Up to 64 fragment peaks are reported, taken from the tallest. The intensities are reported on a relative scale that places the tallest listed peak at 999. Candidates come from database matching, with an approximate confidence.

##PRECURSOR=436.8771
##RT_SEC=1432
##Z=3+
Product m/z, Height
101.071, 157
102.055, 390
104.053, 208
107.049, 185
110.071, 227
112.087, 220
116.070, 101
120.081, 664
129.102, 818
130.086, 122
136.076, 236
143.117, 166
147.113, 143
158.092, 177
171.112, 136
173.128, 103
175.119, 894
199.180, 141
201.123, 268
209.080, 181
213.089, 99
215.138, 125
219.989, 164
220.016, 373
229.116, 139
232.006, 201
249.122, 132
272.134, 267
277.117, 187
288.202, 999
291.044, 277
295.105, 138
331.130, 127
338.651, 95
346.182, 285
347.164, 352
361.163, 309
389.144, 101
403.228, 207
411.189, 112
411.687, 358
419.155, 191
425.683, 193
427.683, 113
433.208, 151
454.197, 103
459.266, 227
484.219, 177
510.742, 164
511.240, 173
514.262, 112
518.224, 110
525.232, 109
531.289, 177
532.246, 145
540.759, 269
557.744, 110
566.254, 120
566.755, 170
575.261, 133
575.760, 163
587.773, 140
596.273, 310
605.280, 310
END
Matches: {"VEILNNELGNR with a calcium ion in place of two protons (+37.947 Da) (unlocalised)": "90%"}
Protein match: Endoplasmic reticulum chaperone BIP (PF3D7_0917900, Q8I2X4)
Location: 50-60
Precursor neutral mass: 1307.609 Da
Peak assignments:
mz,ion
175.119,y1
102.055,Imm-E
596.273,y10-H2O 2+
605.280,y10 2+
346.182,y3
540.759,y9 2+
201.123,a2
272.134,y2-NH3
459.266,y4
112.087,Imm-R-NH3
419.155,y7-NH3 2+
484.219,y8 2+
158.092,y1-NH3
532.246,y9-NH3 2+
229.116,b2

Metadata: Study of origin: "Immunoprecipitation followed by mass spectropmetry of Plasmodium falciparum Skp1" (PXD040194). The sample material stems from Plasmodium falciparum 3D7. Protease used: trypsin. The peptide ions were fragmented by HCD; the mass spectrometer was Q Exactive HF.